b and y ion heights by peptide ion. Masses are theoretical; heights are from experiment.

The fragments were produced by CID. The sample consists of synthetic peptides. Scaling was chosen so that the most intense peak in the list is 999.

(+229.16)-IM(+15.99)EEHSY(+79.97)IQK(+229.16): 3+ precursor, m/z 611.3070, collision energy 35
188.642 -- 20 y1²⁺
252.671 -- 20 y2²⁺
309.213 -- 30 y3²⁺
343.254 -- 90 b1
376.276 -- 779 y1
430.728 -- 20 y4²⁺
443.221 -- 649 b5²⁺
474.244 -- 290 y5²⁺
486.737 -- 400 b6²⁺
490.290 -- 90 b2
504.334 -- 999 y2
542.773 -- 460 y6²⁺
617.418 -- 529 y3
619.332 -- 360 b3
664.793 -- 280 b8²⁺
671.816 -- 40 y8²⁺
728.823 -- 290 b9²⁺
745.333 -- 90 y9²⁺
748.375 -- 380 b4
860.448 -- 360 y4
885.434 -- 390 b5
947.480 -- 430 y5
972.466 -- 10 b6
1084.539 -- 20 y6

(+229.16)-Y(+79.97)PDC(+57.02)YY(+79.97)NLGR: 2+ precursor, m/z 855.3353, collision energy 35
345.224 -- 50 y3
433.184 -- 10 y6²⁺
459.267 -- 70 y4
473.200 -- 649 b1
513.199 -- 50 y7²⁺
570.253 -- 10 b2
619.239 -- 30 y9²⁺
685.280 -- 999 b3
702.297 -- 90 y5
845.310 -- 110 b4
865.360 -- 60 y6
1008.374 -- 579 b5
1025.391 -- 519 y7
1140.418 -- 60 y8
1237.471 -- 869 y9
1251.403 -- 80 b6
1365.446 -- 60 b7
1478.530 -- 80 b8
1535.552 -- 60 b9

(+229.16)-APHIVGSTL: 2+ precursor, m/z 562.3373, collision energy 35
233.150 -- 53 y2
301.207 -- 63 b1
320.182 -- 11 y3
324.705 -- 589 b4²⁺
374.239 -- 515 b5²⁺
377.203 -- 11 y4
398.260 -- 42 b2
402.750 -- 999 b6²⁺
446.266 -- 431 b7²⁺
476.271 -- 242 y5
496.790 -- 200 b8²⁺
535.319 -- 589 b3
589.356 -- 63 y6
648.403 -- 568 b4
747.471 -- 389 b5
804.493 -- 95 b6
823.467 -- 42 y8
891.525 -- 42 b7

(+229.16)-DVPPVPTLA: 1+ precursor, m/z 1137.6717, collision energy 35
345.197 -- 110 b1
401.239 -- 60 y4
444.266 -- 310 b2
541.318 -- 70 b3
597.361 -- 20 y6
638.371 -- 40 b4
694.413 -- 999 y7
737.440 -- 719 b5
793.482 -- 70 y8
834.492 -- 10 b6
935.540 -- 110 b7
1048.624 -- 290 b8

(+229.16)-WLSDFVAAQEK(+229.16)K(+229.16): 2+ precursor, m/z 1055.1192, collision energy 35
376.276 -- 100 y1
416.250 -- 190 b1
529.334 -- 180 b2
566.858 -- 30 y6²⁺
616.366 -- 120 b3
689.927 -- 529 y8²⁺
731.393 -- 999 b4
733.534 -- 460 y2
747.440 -- 30 y9²⁺
790.956 -- 60 y10²⁺
847.498 -- 150 y11²⁺
862.576 -- 150 y3
867.485 -- 380 b11²⁺
878.461 -- 280 b5
977.529 -- 879 b6
990.635 -- 210 y4
1048.567 -- 50 b7
1061.672 -- 230 y5
1119.604 -- 190 b8
1132.709 -- 589 y6
1231.777 -- 220 y7
1247.662 -- 110 b9
1376.705 -- 200 b10
1378.846 -- 849 y8
1493.873 -- 100 y9
1580.905 -- 270 y10
1693.989 -- 160 y11
1733.963 -- 90 b11

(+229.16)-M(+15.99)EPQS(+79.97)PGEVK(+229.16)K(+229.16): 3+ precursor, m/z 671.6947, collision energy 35
367.270 -- 20 y2²⁺
376.276 -- 20 y1
377.206 -- 10 b1
416.805 -- 40 y3²⁺
481.326 -- 20 y4²⁺
506.248 -- 40 b2
558.363 -- 999 y6²⁺
641.862 -- 20 y7²⁺
705.892 -- 50 y8²⁺
754.418 -- 30 y9²⁺
819.404 -- 20 b10²⁺

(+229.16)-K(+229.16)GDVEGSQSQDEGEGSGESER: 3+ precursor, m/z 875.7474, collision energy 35
304.162 -- 10 y2
380.242 -- 410 b3²⁺
391.194 -- 110 y3
429.776 -- 30 b4²⁺
454.191 -- 10 y9²⁺
494.297 -- 230 b5²⁺
520.236 -- 30 y4
522.808 -- 60 b6²⁺
566.324 -- 80 b7²⁺
577.258 -- 130 y5
587.428 -- 30 b1
630.353 -- 200 b8²⁺
640.255 -- 10 y12²⁺
644.450 -- 30 b2
664.290 -- 100 y6
673.869 -- 200 b9²⁺
721.311 -- 420 y7
737.899 -- 250 b10²⁺
747.801 -- 40 y14²⁺
759.477 -- 120 b3
795.412 -- 999 b11²⁺
819.827 -- 20 y16²⁺
850.354 -- 120 y8
858.545 -- 180 b4
859.934 -- 320 b12²⁺
888.444 -- 60 b13²⁺
907.375 -- 420 y9
952.966 -- 410 b14²⁺
981.476 -- 80 b15²⁺
987.588 -- 80 b5
1019.907 -- 30 y20²⁺
1024.992 -- 80 b16²⁺
1036.418 -- 559 y10
1044.609 -- 80 b6
1053.503 -- 40 b17²⁺
1118.024 -- 140 b18²⁺
1131.641 -- 70 b7
1151.445 -- 250 y11
1161.540 -- 20 b19²⁺
1226.062 -- 200 b20²⁺
1259.700 -- 40 b8
1279.503 -- 50 y12
1346.732 -- 30 b9
1366.535 -- 160 y13
1494.594 -- 20 y14
1581.626 -- 20 y15
1589.817 -- 30 b11
1638.647 -- 60 y16
1767.690 -- 30 y17
1866.758 -- 70 y18

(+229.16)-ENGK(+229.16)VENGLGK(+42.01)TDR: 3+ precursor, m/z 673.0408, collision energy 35
290.146 -- 20 y2
359.213 -- 110 b1
391.194 -- 20 y3
444.271 -- 170 b4²⁺
473.256 -- 70 b2
493.805 -- 110 b5²⁺
530.277 -- 30 b3
558.327 -- 539 b6²⁺
561.299 -- 20 y4
565.794 -- 10 y10²⁺
615.348 -- 230 b7²⁺
618.321 -- 130 y5
643.859 -- 170 b8²⁺
700.401 -- 160 b9²⁺
728.912 -- 130 b10²⁺
731.405 -- 60 y6
744.423 -- 50 y11²⁺
772.933 -- 160 y12²⁺
788.426 -- 789 y7
813.964 -- 160 b11²⁺
829.955 -- 410 y13²⁺
864.488 -- 80 b12²⁺
887.535 -- 30 b4
902.469 -- 240 y8
922.002 -- 999 b13²⁺
986.604 -- 20 b5
1031.512 -- 80 y9
1115.646 -- 30 b6
1130.580 -- 60 y10
1456.816 -- 10 b10

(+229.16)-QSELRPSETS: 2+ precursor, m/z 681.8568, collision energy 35
207.098 -- 20 y2
358.229 -- 180 b1
422.248 -- 310 b5²⁺
445.261 -- 120 b2
470.774 -- 20 b6²⁺
514.290 -- 50 b7²⁺
520.225 -- 260 y5
574.303 -- 989 b3
578.812 -- 679 b8²⁺
629.335 -- 559 b9²⁺
676.326 -- 30 y6
687.387 -- 110 b4
789.410 -- 999 y7
843.489 -- 230 b5
918.453 -- 60 y8
1005.485 -- 370 y9
1156.616 -- 20 b8

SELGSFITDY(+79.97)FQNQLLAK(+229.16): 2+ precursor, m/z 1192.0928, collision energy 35
376.276 -- 519 y1
387.187 -- 40 b4
447.313 -- 340 y2
474.219 -- 180 b5
560.397 -- 390 y3
621.288 -- 90 b6
673.481 -- 420 y4
717.373 -- 90 y9²⁺
734.372 -- 140 b7
774.887 -- 40 y10²⁺
801.540 -- 290 y5
825.411 -- 80 y11²⁺
835.420 -- 150 b8
881.953 -- 130 y12²⁺
915.582 -- 609 y6
950.447 -- 210 b9
955.487 -- 120 y13²⁺
999.003 -- 130 y14²⁺
1027.514 -- 500 y15²⁺
1043.641 -- 420 y7
1084.056 -- 579 y16²⁺
1148.577 -- 999 y17²⁺
1193.476 -- 20 b10
1340.545 -- 90 b11
1433.739 -- 290 y9
1468.603 -- 210 b12
1548.766 -- 360 y10
1582.646 -- 110 b13
1649.814 -- 809 y11
1710.705 -- 100 b14
1762.898 -- 290 y12
1823.789 -- 140 b15
1909.966 -- 180 y13
1936.873 -- 160 b16
1996.998 -- 30 y14

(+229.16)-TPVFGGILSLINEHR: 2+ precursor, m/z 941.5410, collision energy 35
312.178 -- 110 y2
331.218 -- 250 b1
441.220 -- 10 y3
527.339 -- 120 b3
555.263 -- 80 y4
668.347 -- 90 y5
674.407 -- 110 b4
678.375 -- 50 y12²⁺
727.909 -- 10 y13²⁺
731.429 -- 60 b5
776.436 -- 170 y14²⁺
781.432 -- 100 y6
788.450 -- 110 b6
854.485 -- 80 b14²⁺
868.464 -- 240 y7
901.534 -- 180 b7
981.548 -- 250 y8
1014.619 -- 120 b8
1094.632 -- 70 y9
1101.651 -- 80 b9
1151.653 -- 140 y10
1208.675 -- 400 y11
1214.735 -- 50 b10
1327.819 -- 100 b11
1355.743 -- 280 y12
1441.862 -- 40 b12
1454.811 -- 50 y13
1551.864 -- 999 y14
1570.904 -- 200 b13
1707.963 -- 120 b14